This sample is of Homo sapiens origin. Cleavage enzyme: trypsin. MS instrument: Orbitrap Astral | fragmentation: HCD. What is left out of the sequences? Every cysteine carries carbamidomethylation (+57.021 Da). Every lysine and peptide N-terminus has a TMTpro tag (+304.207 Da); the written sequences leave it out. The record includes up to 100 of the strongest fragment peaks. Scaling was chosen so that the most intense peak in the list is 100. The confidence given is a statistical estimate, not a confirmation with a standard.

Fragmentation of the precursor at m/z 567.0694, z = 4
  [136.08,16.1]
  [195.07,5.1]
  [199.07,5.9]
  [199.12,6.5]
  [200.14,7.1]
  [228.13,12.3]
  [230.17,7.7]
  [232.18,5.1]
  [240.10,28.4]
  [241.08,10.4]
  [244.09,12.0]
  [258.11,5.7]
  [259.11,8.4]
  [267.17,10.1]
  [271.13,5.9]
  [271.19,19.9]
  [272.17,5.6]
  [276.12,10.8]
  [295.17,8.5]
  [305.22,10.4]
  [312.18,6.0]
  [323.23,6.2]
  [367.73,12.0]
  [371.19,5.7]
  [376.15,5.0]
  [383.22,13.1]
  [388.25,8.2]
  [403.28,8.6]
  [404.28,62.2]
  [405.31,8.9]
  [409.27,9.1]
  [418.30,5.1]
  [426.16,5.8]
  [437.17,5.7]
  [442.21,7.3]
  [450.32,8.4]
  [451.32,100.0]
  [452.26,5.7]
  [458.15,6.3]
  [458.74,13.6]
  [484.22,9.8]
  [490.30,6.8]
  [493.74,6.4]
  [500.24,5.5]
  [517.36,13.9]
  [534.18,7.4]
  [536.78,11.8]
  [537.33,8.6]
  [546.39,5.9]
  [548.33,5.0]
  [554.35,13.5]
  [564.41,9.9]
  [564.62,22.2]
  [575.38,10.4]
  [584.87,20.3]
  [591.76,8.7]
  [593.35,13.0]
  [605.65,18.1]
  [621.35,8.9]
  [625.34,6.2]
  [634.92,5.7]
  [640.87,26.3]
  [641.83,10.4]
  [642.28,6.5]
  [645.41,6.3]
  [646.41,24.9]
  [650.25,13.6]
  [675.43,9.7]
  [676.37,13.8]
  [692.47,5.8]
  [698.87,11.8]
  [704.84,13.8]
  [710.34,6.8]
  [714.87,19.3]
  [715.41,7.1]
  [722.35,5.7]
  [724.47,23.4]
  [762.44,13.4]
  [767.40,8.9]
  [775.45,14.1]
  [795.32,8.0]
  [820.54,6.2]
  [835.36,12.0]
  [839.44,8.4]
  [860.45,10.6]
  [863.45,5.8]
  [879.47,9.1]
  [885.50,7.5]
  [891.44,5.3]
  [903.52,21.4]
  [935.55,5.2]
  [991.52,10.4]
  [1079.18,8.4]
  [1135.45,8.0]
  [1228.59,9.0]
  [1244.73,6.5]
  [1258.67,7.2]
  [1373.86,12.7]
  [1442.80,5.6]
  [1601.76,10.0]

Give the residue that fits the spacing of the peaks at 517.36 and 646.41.
The observed gap, 129.05, agrees with the residue mass of glutamate (E), 129.04.

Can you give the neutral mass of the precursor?
It is 2264.248 Da, since (m/z − 1.00728) × 4 gives that value.

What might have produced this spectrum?
VLEEQINEGEQQLK - near certain, 99%

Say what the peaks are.
whole tag 305.22, int(EQI) 371.19, b1 404.28, y1 451.32, int(LEEQ) 500.24, b2 517.36, y2-H2O 546.39, y2 564.41, y8++ 625.34, b3 646.41, y3-NH3 675.43, y3 692.47, b4 775.45, b5-H2O 885.50, b5 903.52

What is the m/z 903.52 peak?
You are looking at b5 at m/z 903.52, which corresponds to the first 5 residues (VLEEQ), charge 1+.

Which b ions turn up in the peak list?
b1, b2, b3, b4 and b5.